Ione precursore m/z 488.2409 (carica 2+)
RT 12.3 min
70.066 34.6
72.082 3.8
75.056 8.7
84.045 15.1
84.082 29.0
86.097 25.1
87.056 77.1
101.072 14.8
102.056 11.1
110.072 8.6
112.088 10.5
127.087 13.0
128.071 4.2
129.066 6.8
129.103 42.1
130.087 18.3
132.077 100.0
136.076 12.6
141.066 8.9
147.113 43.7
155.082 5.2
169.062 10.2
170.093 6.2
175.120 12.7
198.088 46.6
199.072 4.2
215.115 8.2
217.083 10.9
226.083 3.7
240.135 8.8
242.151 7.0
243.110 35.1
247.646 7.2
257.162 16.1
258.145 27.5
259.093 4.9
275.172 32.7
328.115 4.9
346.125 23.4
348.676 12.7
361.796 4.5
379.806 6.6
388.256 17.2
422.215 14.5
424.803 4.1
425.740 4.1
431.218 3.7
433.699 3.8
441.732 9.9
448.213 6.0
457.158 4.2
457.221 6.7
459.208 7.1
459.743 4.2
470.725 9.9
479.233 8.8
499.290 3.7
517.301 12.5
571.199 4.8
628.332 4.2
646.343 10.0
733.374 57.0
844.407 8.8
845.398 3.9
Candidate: [Carbamidomethyl]-GQSEEIQK, fairly confident, 85%
Monoisotopic mass: 974.4669 Da; Mass error: +0.4 ppm; Explained intensity: 61%; Bonds covered: 7 of 7; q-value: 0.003; Protein's organism: Homo sapiens; Residues whose order the peaks leave open: none
Peak annotations:
* 84.05 = immonium E-H2O
* 84.08 = immonium K-NH3
* 86.10 = immonium L/I
* 87.06 = a1
* 101.07 = immonium Q
* 102.06 = immonium E
* 129.10 = y1-H2O
* 130.09 = y1-NH3
* 147.11 = y1
* 199.07 = int. SE-H2O
* 215.12 = a2
* 217.08 = int. SE
* 226.08 = b2-NH3
* 242.15 = int. IQ
* 243.11 = b2
* 257.16 = y2-H2O
* 258.15 = y2-NH3
* 259.09 = int. EE
* 275.17 = y2
* 328.12 = int. SEE-H2O
* 346.13 = int. SEE
* 388.26 = y3
* 422.22 = y7-H2O²⁺
* 431.22 = y7²⁺
* 459.21 = int. SEEI
* 479.23 = prec-H2O²⁺
* 499.29 = y4-H2O
* 517.30 = y4
* 571.20 = b5-NH3
* 628.33 = y5-H2O
* 646.34 = y5
* 733.37 = y6
* 844.41 = y7-NH3

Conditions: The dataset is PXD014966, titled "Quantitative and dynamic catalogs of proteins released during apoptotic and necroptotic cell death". The sample was obtained from Homo sapiens. Sample details: time: 7 h; method: label-free. Protein cleavage by trypsin. The experiment used HCD for fragmentation.